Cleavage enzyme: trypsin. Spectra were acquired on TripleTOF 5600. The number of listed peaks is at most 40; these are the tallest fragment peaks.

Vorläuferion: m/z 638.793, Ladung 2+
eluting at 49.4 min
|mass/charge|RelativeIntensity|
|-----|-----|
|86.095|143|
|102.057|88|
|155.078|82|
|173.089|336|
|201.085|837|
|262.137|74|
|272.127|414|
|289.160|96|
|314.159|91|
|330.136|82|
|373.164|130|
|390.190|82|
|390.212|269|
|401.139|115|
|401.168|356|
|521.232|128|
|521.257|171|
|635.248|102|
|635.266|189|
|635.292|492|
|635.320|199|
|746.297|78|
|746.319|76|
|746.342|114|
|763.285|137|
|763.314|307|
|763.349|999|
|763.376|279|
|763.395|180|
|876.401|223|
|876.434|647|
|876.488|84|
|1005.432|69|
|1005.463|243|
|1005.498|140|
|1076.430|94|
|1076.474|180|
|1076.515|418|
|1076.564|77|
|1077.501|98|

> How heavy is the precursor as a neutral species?
With 1.00728 as the proton mass, (m/z − 1.00728) × 2 = 1275.571 Da.

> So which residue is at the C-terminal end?
Arginine, symbol R.

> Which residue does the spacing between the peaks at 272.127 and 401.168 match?
A residue mass of 129.043, that of glutamate (E), matches the observed gap of 129.041.

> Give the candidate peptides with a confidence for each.
AEAEIQNMTNR
Confidence: secure, 99%

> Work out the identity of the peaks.
86.095,imm L/I
102.057,imm E
173.089,a(2)
201.085,b(2)
272.127,b(3)
289.160,y(2)
373.164,y(6)-H2O^2
390.212,y(3)
401.168,b(4)
521.257,y(4)
635.292,y(5)
746.319,y(6)-NH3
763.349,y(6)
876.434,y(7)
1005.463,y(8)
1076.515,y(9)
1077.501,y(9) isotope

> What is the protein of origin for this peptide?
Protein GrpE (grpE, A5VJE6, Limosilactobacillus reuteri), residues 61 to 71.

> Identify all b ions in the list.
b2, b3 and b4.